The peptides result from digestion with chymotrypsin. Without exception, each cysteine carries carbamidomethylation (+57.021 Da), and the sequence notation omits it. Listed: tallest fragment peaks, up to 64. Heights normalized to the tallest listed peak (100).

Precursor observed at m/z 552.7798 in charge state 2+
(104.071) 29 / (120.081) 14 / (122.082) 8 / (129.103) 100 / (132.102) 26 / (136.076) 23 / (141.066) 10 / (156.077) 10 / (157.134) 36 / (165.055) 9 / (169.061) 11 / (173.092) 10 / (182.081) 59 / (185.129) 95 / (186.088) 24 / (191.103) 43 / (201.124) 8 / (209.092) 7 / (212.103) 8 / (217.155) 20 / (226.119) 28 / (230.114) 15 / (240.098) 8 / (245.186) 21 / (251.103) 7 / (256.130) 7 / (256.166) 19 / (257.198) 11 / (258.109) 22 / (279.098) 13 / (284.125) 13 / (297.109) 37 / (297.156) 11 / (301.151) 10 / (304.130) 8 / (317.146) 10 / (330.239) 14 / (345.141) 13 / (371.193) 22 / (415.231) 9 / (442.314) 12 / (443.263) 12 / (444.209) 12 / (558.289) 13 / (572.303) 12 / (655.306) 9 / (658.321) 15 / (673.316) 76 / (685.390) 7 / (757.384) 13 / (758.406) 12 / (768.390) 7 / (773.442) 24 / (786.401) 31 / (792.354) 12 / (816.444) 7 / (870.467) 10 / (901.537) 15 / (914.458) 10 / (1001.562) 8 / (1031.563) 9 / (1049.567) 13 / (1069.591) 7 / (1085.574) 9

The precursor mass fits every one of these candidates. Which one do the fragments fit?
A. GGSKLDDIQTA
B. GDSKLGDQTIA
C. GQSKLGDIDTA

Candidate A, GGSKLDDIQTA.

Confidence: firm
Matched peaks:
- 191.103: y2 +TA
- 443.263: b5
- 558.289: b6 +D
- 673.316: b7 +D
- 786.401: b8 +I
- 914.458: b9 +Q
- 173.092: y2-H2O
- 301.151: y3-H2O
- 655.306: b7-H2O
- 768.390: b8-H2O
- 758.406: a8